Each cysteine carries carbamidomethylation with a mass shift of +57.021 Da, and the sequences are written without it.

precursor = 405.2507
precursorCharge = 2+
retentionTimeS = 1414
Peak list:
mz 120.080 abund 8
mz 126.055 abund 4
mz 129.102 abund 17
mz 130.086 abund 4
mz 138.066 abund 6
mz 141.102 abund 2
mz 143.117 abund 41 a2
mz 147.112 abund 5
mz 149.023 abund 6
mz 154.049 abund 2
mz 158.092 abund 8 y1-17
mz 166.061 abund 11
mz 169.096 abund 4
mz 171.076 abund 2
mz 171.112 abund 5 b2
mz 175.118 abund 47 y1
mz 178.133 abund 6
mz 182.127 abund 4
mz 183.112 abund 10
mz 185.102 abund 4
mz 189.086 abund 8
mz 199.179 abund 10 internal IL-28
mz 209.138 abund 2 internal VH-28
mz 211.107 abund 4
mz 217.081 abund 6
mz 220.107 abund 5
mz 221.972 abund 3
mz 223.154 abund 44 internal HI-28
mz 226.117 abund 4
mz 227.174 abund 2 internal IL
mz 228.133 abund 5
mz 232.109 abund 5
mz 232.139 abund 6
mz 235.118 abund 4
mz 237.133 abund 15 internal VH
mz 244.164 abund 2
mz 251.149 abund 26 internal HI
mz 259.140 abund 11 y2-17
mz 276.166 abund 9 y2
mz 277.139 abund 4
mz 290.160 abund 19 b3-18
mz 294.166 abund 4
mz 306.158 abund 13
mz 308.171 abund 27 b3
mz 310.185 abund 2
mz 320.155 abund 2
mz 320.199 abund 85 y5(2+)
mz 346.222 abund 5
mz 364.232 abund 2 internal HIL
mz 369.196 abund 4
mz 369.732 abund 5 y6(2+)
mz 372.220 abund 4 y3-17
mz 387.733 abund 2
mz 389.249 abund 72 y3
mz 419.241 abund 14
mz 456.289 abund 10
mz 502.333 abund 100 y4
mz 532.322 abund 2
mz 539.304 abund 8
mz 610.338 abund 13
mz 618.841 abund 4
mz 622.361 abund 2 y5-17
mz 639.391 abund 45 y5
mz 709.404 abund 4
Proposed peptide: AVHILTR [0.99]
Formula: C36H64N12O9
Error: -6.3 ppm
Explained intensity: 71%
Cleavages seen: 6 of 6
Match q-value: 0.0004
From protein: Nuclear exosome regulator NRDE2 (Nrde2, Q80XC6)
Protein positions: 854-860
Measured neutral mass: 808.487 Da
Residues the ladder does not order: none

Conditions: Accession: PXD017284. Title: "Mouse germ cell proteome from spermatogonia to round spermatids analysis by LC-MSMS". Sample origin: Mus musculus. The peptides result from digestion with trypsin. Instrument = Q Exactive HF; fragmentation = HCD.